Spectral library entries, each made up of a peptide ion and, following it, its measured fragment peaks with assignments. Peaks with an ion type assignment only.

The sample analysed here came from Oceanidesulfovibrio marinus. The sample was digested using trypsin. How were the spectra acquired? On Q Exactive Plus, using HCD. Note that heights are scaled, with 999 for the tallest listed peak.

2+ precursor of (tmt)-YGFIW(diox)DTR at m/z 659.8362
120.081   67 imm F,
136.076   83 imm Y,
158.092   72 y1-NH3,
175.119   283 y1,
230.170   520 intact tag,
276.166   999 y2,
365.238   114 a1,
391.193   88 y3,
393.233   111 b1,
597.321   211 b3,
710.407   119 b4,
928.475   58 b5,
1043.502   250 b6
Confidence in the match: very likely, 90%

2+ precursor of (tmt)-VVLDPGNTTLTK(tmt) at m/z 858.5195
230.170   324 intact tag,
301.243   114 a1,
329.238   322 b1,
376.275   212 y1,
400.311   29 a2,
428.306   258 b2,
477.323   152 y2,
530.812   24 y8++,
541.390   156 b3,
590.406   54 y3,
656.417   999 b4,
691.455   40 y4,
792.503   33 y5,
849.517   48 precursor-H2O++,
850.011   73 precursor-NH3++,
1042.610   27 y8-H2O,
1060.619   668 y8,
1175.646   78 y9,
1288.730   54 y10,
1387.798   55 y11
Confidence in the match: near certain, 99%

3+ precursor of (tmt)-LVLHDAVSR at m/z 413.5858
110.072   999 imm H,
175.119   164 y1,
230.170   261 intact tag,
245.124   73 y2-NH3,
253.092   52 internal-HD,
262.151   52 y2,
315.259   100 a1,
342.674   131 y6++,
343.253   373 b1,
346.736   71 b4++,
361.218   63 y3,
404.249   165 b5++,
432.255   280 y4,
442.322   398 b2,
547.283   373 y5,
555.406   449 b3,
684.340   60 y6
Confidence in the match: near certain, 99%

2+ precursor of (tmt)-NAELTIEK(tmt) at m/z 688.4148
102.055   124 imm E,
230.170   494 intact tag,
344.213   78 b1,
376.275   999 y1,
505.317   69 y2,
544.292   89 b3,
679.906   99 precursor-NH3++
Confidence in the match: very likely, 95%

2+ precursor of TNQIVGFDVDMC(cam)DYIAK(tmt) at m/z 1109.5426
101.071   368 imm Q,
214.155   98 internal-QI-CO,
216.097   240 b2,
230.170   93 intact tag,
242.149   103 internal-QI,
243.108   143 internal-NQ,
316.162   45 a3,
326.145   66 b3-H2O,
327.129   111 b3-NH3,
341.217   70 internal-QIV,
344.156   999 b3,
356.192   79 internal-NQI,
376.275   346 y1,
419.191   47 internal-VGFD,
429.245   102 a4,
439.229   47 b4-H2O,
440.212   87 b4-NH3,
447.312   467 y2,
457.240   384 b4,
539.279   37 b5-NH3,
556.308   105 b5,
560.396   151 y3,
613.329   37 b6,
723.460   232 y4,
838.486   95 y5,
998.517   144 y6,
1129.559   158 y7,
1244.585   236 y8,
1343.650   89 y9,
1458.681   137 y10,
1605.755   57 y11,
1662.769   265 y12,
1761.839   140 y13
Confidence in the match: near certain, 99%

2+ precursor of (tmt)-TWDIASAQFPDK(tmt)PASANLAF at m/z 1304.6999
230.170   418 intact tag,
331.217   191 b1,
517.297   124 b2,
632.324   999 b3,
717.412   55 a4,
745.408   352 b4,
790.411   135 y8,
816.445   370 b5,
903.477   213 b6,
909.993   323 b12++,
956.506   114 b7-H2O,
974.515   187 b7,
994.040   136 b14++,
1037.556   93 b15++,
1073.077   92 b16++,
1073.576   138 b16++ iso1,
1102.574   426 b8,
1130.096   303 b17++,
1147.668   484 y9,
1186.638   321 b18++,
1221.649   53 a9,
1222.156   273 b19++,
1249.641   410 b9,
1295.697   103 precursor-H2O++,
1296.187   310 precursor-NH3++,
1359.749   419 y11,
1461.722   275 b11,
1506.819   146 y12,
1634.880   51 y13,
1705.914   53 y14,
1792.938   81 y15,
1818.982   88 b12,
1977.070   52 y17
Confidence in the match: near certain, 99%